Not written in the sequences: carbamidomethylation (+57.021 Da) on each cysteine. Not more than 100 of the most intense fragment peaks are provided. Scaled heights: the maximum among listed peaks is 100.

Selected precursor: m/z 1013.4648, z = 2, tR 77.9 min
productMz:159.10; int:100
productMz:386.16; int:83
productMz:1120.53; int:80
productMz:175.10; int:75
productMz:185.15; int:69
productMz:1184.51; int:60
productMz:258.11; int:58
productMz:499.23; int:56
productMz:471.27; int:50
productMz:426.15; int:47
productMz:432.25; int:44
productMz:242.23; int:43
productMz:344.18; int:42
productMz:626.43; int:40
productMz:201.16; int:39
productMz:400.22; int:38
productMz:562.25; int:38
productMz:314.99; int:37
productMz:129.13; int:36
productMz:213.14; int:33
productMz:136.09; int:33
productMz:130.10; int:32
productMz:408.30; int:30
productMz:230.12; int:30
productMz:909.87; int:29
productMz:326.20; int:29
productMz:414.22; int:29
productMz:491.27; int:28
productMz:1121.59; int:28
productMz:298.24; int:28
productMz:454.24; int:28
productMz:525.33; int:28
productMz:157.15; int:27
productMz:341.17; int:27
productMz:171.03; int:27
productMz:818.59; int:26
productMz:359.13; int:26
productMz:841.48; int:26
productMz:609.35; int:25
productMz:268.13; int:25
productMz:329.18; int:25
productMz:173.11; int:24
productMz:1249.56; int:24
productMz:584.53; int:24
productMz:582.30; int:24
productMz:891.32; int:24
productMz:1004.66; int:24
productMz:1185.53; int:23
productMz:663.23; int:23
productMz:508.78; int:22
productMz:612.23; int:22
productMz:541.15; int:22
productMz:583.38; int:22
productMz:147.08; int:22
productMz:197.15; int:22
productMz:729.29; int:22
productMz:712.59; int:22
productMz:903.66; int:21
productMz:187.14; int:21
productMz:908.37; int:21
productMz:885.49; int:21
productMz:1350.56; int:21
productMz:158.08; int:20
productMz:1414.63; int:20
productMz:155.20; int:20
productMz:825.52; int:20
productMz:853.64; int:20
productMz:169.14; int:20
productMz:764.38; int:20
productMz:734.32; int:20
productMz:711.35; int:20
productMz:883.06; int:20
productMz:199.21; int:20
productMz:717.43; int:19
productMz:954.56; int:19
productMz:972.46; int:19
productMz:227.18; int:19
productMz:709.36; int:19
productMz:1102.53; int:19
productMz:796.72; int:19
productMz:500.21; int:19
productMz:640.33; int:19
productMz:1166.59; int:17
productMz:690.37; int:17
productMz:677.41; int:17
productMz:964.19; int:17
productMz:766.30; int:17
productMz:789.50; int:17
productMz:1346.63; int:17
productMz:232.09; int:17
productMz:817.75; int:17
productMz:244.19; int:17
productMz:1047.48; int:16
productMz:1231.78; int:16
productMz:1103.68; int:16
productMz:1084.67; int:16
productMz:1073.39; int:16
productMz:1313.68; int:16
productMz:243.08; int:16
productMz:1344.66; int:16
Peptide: IGAWAITEPDSGSDAFGGM[Oxidation]K
Est. probability: 0.99
Mods: oxidation on M19
Monoisotopic mass: 2024.9150 Da
Precursor mass error: +0.0 ppm
Share of listed intensity explained: 23%
Bonds covered: 11 of 19
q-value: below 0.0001
Observed mass: 2024.915 Da
Residues the ladder does not order: I1-G2, W4-A5, P9-D10, G12-D14, A15-F16, G17-M19
Assigned peaks:
* 147.08 = y1
* 408.30 = y4
* 626.43 = y6
* 885.49 = y9
* 972.46 = y10
* 1184.51 = y12
* 1313.68 = y13
* 1414.63 = y14
* 764.38 = y15 2+
* 171.03 = b2
* 242.23 = b3
* 499.23 = b5
* 612.23 = b6
* 129.13 = y1-H2O
* 609.35 = y6-NH3
* 1166.59 = y12-H2O
* 1004.66 = precursor-H2O 2+
* 159.10 = imm. W
* 500.21 = b5 isotope
* 1185.53 = y12 isotope

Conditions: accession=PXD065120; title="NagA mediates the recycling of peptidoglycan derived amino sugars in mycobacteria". The sample comes from Mycolicibacterium smegmatis. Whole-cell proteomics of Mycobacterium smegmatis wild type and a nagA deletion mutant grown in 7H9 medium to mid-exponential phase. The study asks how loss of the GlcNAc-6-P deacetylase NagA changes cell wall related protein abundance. Experimental condition: material: whole cells; medium: Middlebrook 7H9; time: mid-exponential phase (OD600 0.8); genotype: nagA deletion mutant. The protease used was trypsin. The peptides were measured on Orbitrap Fusion. The fragment scans are low resolution (about ±0.5 m/z).